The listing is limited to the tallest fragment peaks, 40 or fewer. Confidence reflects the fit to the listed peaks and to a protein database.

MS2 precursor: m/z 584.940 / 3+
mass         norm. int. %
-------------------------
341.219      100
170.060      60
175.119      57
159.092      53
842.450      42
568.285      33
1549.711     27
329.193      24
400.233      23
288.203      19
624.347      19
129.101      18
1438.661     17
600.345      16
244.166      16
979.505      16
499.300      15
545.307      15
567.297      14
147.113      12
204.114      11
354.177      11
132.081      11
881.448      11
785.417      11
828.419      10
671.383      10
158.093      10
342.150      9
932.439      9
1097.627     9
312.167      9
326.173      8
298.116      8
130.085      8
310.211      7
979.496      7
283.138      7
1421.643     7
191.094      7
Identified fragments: 158.093 = y1-NH3 | 159.092 = W immonium | 175.119 = y1 | 298.116 = b2-NH3 | 312.167 = y3-NH3 | 329.193 = y3 | 400.233 = y4 | 499.300 = y5 | 600.345 = y6 | 671.383 = y7 | 785.417 = y8 | 842.450 = y9 | 979.505 = y10 | 1421.643 = y14-NH3 | 1438.661 = y14 | 1549.711 = y15-NH3
First choice: WQNTDEHGNATVAPGR
P(correct): 99%
PTMs: none; Elemental formula: C73H109N25O26; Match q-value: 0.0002; Organism: Streptomyces rimosus; Observed mass: 1751.798 Da

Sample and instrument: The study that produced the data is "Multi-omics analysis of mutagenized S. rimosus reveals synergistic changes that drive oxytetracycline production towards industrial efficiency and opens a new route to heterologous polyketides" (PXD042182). Sample: Streptomyces rimosus subsp. rimosus. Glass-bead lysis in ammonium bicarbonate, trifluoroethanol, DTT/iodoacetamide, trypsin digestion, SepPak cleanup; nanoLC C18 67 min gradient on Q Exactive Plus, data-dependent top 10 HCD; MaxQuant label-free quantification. Sample conditions: material: cells. Protein cleavage by trypsin. Charge deconvolution was applied to those fragments whose charge was readable.